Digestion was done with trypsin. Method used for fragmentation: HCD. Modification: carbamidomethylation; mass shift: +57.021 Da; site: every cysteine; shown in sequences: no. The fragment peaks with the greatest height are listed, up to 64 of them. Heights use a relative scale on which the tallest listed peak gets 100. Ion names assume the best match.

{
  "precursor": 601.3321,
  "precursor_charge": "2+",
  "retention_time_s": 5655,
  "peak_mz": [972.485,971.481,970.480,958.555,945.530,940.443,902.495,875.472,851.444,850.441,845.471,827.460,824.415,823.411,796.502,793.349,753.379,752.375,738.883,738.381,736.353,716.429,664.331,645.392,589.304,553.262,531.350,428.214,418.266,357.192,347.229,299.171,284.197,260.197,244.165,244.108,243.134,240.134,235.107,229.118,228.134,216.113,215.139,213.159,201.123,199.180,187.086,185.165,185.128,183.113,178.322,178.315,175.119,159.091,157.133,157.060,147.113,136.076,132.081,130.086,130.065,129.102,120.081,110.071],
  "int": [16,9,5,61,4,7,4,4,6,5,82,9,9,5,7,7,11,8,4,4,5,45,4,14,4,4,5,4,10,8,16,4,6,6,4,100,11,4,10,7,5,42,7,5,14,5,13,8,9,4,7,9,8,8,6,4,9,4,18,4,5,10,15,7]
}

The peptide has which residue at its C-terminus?
Lysine [K].

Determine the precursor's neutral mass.
First m/z − 1.00728, then × 2: 1200.650 Da.

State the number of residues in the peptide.
Residue count: 11.

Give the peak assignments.
147.113	y1
260.197	y2
347.229	y3
418.266	y4
531.350	y5
645.392	y6
716.429	y7
845.471	y8
958.555	y9
244.108	b2
357.192	b3
129.102	y1-H2O
130.086	y1-NH3
827.460	y8-H2O
216.113	a2
157.133	int. LA-CO
183.113	int. SI-H2O
185.128	int. LA
201.123	int. SI
215.139	int. IE-CO
228.134	int. NL
243.134	int. IE
299.171	int. ANL
428.214	int. IEAN
159.091	imm(W)

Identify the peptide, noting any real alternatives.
{"GWIEANLASIK": 0.99}

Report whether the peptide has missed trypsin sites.
Zero.

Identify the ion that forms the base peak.
Assignment for m/z 244.108: b2, i.e. the first 2 residues (GW), charge 1+.